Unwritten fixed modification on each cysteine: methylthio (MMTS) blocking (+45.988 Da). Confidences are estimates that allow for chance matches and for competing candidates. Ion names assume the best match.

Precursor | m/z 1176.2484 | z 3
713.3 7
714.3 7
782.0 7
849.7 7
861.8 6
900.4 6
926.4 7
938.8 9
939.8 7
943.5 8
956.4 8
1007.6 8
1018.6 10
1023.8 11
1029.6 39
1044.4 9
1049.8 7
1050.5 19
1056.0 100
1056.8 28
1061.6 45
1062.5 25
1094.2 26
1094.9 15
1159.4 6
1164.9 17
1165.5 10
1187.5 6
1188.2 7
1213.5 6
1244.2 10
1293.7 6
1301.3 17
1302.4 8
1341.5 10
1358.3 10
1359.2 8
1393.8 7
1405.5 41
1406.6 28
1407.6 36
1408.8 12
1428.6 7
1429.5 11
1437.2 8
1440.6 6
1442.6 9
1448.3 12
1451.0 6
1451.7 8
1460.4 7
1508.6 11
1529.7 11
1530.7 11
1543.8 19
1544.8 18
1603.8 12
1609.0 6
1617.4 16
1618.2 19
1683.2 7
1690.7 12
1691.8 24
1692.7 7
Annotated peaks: {"713.3": "y6", "1061.6": "y18 2+", "1448.3": "y25 2+", "1056.0": "y27 3+ +NR", "1405.5": "b12", "943.5": "b16 2+", "1094.2": "b19 2+ +TAE", "1244.2": "b21 2+ +WN", "1301.3": "b22 2+ +N", "1358.3": "b23 2+ +N", "1407.6": "b24 2+ +V", "1508.6": "b26 2+ +SN", "1617.4": "b28 2+ +AF", "1690.7": "b29 2+ +F", "1018.6": "a9", "1029.6": "b18 2+ or b27 3+", "1543.8": "b27 2+ or b13-H2O", "1406.6": "b12 M+1"}
Sequence: VFDNRPLGFPFDRPINTAEWNNNVSNAFFK [99%]
Elemental formula: C163H232N44O45 | Calculated mass: 3525.7218 Da | Mass error: +0.4 ppm | Cleavages seen: 12 of 29 | Neutral mass: 3525.723 Da | Residues the ladder does not order: V1-D3, N4-R5, P6-D12, R13-N16, T17-E19, W20-N21, S25-N26, A27-F28

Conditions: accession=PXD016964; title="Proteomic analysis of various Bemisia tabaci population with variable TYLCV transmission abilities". Sample species: Bemisia tabaci. Whole-body proteomes of nine laboratory-reared whitefly populations from two cryptic species (MEAM1 and MED) differing in their ability to transmit Tomato yellow leaf curl virus were compared. The aim was to find insect and bacterial symbiont proteins associated with efficient virus transmission, with three biological and three technical replicates per population. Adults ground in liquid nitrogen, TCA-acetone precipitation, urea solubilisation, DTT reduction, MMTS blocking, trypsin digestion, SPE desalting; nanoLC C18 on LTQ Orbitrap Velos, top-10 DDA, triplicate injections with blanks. The sample: material: whole adult insects; medium: cotton seedlings. Peptides were produced with trypsin as the protease. Instrument = LTQ Orbitrap Velos. The fragment scans are low resolution (about ±0.5 m/z).